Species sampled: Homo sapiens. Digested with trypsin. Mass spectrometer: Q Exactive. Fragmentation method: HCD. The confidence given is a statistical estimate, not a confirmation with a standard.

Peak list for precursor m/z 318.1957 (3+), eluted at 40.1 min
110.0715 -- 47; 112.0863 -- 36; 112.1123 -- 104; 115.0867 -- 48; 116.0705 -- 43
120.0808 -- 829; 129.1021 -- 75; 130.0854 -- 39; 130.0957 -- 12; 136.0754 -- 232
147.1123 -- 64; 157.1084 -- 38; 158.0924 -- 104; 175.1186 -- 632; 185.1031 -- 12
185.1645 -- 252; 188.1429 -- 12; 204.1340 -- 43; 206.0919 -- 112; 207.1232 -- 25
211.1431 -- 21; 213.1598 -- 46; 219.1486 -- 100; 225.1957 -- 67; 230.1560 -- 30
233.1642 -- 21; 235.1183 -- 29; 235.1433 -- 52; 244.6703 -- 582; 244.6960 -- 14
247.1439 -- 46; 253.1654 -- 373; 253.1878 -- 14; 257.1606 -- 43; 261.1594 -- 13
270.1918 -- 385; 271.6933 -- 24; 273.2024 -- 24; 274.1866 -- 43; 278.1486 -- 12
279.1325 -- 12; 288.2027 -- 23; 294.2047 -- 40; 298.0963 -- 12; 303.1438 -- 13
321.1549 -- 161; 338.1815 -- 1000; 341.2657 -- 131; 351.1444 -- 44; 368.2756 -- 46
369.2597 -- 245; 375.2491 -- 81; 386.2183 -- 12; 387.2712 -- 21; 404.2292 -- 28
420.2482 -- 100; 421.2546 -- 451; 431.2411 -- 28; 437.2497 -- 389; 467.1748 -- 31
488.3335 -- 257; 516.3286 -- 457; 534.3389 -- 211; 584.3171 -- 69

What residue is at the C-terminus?
The residue is arginine (R).

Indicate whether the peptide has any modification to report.
None to report.

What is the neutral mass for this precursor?
With 1.00728 as the proton mass, (m/z − 1.00728) × 3 = 951.565 Da.

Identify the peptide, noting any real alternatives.
LRVFVYR 0.99

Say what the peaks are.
{"112.0863": "Imm-R-NH3", "120.0808": "Imm-F", "136.0754": "Imm-Y", "157.1084": "y1-H2O", "158.0924": "y1-NH3", "175.1186": "y1", "219.1486": "int VF-CO", "247.1439": "int VF", "253.1654": "b2-NH3", "270.1918": "b2", "321.1549": "y2-NH3", "338.1815": "y2", "341.2657": "a3", "369.2597": "b3", "420.2482": "y6++", "437.2497": "y3", "488.3335": "a4", "516.3286": "b4", "584.3171": "y4"}

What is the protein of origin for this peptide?
Transforming growth factor-beta-induced protein ig-h3 (TGFBI, Q15582), residues 463 to 469; it is shared, with other genes numbering 1.